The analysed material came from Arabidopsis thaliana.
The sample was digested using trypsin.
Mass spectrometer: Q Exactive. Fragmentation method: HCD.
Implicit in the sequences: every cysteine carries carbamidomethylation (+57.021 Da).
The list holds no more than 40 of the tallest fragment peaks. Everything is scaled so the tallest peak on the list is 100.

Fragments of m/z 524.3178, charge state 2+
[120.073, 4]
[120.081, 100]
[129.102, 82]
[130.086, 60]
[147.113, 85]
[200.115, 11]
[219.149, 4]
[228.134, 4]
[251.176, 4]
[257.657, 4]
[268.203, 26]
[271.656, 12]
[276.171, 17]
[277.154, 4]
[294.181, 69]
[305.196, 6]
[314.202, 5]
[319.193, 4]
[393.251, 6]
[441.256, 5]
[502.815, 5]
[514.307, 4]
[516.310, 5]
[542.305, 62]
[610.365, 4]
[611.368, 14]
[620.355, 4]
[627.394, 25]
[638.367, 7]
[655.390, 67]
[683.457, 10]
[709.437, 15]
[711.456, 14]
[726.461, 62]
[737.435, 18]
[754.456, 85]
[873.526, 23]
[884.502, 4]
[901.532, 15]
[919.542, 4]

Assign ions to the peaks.
147.113 → y1 +K
294.181 → y2 +F
393.251 → y3 +V
919.542 → y8
542.305 → b5
271.656 → b5^2
655.390 → b6 +L
754.456 → b7 +V
901.532 → b8 +F
129.102 → y1-18
130.086 → y1-17
276.171 → y2-18
277.154 → y2-17
638.367 → b6-17
319.193 → b6-18^2
737.435 → b7-17
884.502 → b8-17
514.307 → a5
627.394 → a6
726.461 → a7
873.526 → a8
120.081 → immonium F

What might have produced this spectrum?
1. KREAGLVFK: high, 99%

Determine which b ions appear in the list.
b5, b6, b7 and b8.

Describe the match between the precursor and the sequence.
Using the theoretical m/z of 524.3191, one obtains an error of -2.5 ppm.

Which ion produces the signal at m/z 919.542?
m/z 919.542 represents y8, namely the last 8 residues (REAGLVFK), charge 1+.